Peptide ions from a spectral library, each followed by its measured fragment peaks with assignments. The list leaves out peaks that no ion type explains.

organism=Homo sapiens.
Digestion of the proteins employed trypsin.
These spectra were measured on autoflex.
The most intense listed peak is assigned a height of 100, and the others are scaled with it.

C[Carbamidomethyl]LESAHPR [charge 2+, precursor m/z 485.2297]
[
1. 246.12/13 a2+
2. 274.12/7 b2+
3. 409.23/9 y3+
4. 476.22/4 prec-H2O++
5. 476.71/13 prec-NH3++
6. 480.26/7 y4+
7. 561.23/4 b5+
8. 567.30/39 y5+
9. 670.29/5 a6+
10. 678.33/10 y6-H2O+
11. 679.32/15 y6-NH3+
12. 696.34/100 y6+
13. 698.29/4 b6+
14. 809.42/20 y7+
]
Match probability: 0.99

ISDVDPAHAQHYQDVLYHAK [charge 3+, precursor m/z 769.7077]
[
1. 316.15/22 b3+
2. 355.21/7 y3+
3. 387.22/8 a4+
4. 415.22/9 b4+
5. 417.16/23 int. SDVD
6. 530.24/32 b5+
7. 631.36/14 y5+
8. 667.80/12 b12++
9. 730.42/10 y6+
10. 732.01/39 y19+++
11. 732.34/84 y19+++ iso1
12. 736.87/11 y12++
13. 764.04/22 prec-NH3+++
14. 805.39/17 y13++
15. 838.88/9 b15++
16. 889.44/81 y15++
17. 889.94/100 y15++ iso1
18. 946.95/47 y16++
19. 947.45/73 y16++ iso1
20. 973.51/18 y8+
21. 996.49/19 y17++
22. 1045.49/14 b18++
23. 1054.00/39 y18++
24. 1097.52/68 y19++
25. 1136.57/9 y9+
]
Match probability: 0.99

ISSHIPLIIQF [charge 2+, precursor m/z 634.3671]
[
1. 276.13/12 y2-H2O+
2. 425.21/12 b4+
3. 431.26/14 b8++
4. 487.80/9 b9++
5. 538.30/88 b5+
6. 748.43/28 b7+
7. 861.52/100 b8+
8. 974.60/60 b9+
]
Match probability: 0.98